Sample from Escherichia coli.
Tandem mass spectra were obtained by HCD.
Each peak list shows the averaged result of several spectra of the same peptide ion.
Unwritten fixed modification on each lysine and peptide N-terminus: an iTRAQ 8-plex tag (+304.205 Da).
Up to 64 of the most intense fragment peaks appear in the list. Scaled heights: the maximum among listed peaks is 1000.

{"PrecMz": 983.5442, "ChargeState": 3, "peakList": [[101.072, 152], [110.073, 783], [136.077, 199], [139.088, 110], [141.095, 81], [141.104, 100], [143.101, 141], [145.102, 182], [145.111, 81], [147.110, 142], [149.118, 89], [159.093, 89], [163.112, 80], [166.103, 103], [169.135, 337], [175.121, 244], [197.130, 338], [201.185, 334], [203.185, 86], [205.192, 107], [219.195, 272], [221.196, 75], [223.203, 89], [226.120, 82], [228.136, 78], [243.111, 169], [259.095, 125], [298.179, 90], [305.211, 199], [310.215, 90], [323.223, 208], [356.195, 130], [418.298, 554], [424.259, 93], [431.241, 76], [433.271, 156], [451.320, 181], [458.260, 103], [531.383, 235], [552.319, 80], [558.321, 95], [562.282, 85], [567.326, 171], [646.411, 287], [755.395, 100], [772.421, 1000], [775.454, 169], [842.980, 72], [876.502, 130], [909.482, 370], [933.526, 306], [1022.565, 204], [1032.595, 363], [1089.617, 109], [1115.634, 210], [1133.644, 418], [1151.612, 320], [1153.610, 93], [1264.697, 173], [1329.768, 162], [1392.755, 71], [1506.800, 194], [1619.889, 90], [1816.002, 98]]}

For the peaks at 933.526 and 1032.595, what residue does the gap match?
Gap 99.069: valine (V), residue mass 99.068.

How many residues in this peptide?
Its length is 23 residues.

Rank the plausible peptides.
LIDETGVTPVINQIELHPLMQQR 0.99

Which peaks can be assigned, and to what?
y1 (175.121), y3 (431.241), y4 (562.282), y6 (772.421), y7 (909.482), y8 (1022.565), y9 (1151.612), y10 (1264.697), y11 (1392.755), y12 (1506.800), y13 (1619.889), y15 (1816.002), b1 (418.298), b2 (531.383), b3 (646.411), b4 (775.454), b5 (876.502), b6 (933.526), b7 (1032.595), b8 (1133.644), b10 (1329.768), y6-NH3 (755.395), b8-H2O (1115.634), internal PV-CO (169.135), internal PV (197.130), internal IN (228.136), internal NQ (243.111), internal VTP (298.179), internal PVI (310.215), internal INQ (356.195), internal PVIN (424.259), internal PVINQ (552.319), Imm-Q (101.072), Imm-H (110.073), cleaved tag (305.211)

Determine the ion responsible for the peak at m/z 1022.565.
The peak at m/z 1022.565 is the ion y8, which here means the last 8 residues (LHPLMQQR), charge 1+.

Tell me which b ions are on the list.
b1, b2, b3, b4, b5, b6, b7, b8 and b10.